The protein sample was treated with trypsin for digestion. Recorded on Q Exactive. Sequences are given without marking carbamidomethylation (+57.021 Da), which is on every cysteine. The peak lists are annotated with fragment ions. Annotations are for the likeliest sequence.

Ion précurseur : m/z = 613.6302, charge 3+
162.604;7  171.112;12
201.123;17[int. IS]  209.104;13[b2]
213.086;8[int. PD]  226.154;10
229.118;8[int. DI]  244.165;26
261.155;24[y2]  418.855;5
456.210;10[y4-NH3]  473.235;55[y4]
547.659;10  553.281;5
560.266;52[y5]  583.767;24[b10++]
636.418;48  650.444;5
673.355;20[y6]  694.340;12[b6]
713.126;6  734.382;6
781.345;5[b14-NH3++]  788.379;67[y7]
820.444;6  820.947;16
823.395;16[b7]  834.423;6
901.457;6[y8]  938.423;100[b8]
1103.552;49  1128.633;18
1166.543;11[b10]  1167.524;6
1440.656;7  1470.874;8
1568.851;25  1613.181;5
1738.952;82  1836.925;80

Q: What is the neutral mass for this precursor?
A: Neutral mass = 3 × (m/z − 1.00728) = 1837.869 Da.

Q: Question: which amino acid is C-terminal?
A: That is lysine (K).

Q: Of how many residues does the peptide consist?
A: Its length is 16 residues.

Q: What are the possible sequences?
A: AHKDELEDIDISPDNK, very strong, 99%